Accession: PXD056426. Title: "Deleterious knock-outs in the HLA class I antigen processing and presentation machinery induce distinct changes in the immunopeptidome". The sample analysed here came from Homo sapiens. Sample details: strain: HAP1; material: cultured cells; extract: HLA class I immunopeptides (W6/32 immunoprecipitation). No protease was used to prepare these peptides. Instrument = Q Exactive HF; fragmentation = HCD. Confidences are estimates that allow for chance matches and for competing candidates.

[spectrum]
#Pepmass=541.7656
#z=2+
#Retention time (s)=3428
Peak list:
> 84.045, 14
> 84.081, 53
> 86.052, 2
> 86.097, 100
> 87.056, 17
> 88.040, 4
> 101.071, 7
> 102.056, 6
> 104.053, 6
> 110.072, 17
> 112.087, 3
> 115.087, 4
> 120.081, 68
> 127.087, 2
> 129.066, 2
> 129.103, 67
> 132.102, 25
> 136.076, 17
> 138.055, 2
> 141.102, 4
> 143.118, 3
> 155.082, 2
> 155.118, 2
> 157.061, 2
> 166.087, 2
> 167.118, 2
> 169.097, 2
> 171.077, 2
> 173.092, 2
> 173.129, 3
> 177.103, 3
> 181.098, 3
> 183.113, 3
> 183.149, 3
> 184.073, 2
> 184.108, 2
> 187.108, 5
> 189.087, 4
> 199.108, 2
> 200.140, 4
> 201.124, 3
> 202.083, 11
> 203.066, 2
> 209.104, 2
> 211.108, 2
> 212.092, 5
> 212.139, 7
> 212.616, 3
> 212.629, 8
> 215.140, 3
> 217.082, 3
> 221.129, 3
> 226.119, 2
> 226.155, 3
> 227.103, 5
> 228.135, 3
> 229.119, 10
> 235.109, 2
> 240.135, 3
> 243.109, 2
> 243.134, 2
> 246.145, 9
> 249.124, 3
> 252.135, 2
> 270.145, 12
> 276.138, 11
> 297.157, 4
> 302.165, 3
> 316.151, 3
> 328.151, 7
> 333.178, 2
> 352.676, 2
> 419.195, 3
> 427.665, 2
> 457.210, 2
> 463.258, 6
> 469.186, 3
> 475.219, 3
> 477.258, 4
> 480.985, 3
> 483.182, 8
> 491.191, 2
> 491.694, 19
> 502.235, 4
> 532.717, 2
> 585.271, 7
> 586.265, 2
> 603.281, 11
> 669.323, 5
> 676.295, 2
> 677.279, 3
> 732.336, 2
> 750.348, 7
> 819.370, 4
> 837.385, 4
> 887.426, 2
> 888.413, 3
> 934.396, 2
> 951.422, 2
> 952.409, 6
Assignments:
m/z 132.102: y1
m/z 246.145: y2
m/z 333.178: y3
m/z 276.138: b2
m/z 502.235: b4
m/z 603.281: b5
m/z 750.348: b6
m/z 837.385: b7
m/z 419.195: b7^2
m/z 951.422: b8
m/z 228.135: y2-18
m/z 229.119: y2-17
m/z 316.151: y3-17
m/z 212.139: b2-64
m/z 243.109: b4-17^2
m/z 585.271: b5-18
m/z 732.336: b6-18
m/z 819.370: b7-18
m/z 887.426: b8-64
m/z 934.396: b8-17
m/z 328.151: internal-PET
m/z 475.219: internal-PETF
m/z 676.295: internal-PETFSN
m/z 84.045: immonium E-18
m/z 84.081: immonium K-17
m/z 86.097: immonium L/I
m/z 87.056: immonium N
m/z 102.056: immonium E
m/z 104.053: immonium M
m/z 120.081: immonium F
Match: KM(+15.99)PETFSNL [very strong]
Intensity explained: 54%; Bonds covered: 6 of 8; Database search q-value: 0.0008; From protein: NEDD4 family-interacting protein 1 (NDFIP1, Q9BT67); Neutral mass: 1081.517 Da; Order taken from the database: K1-M2, P3-E4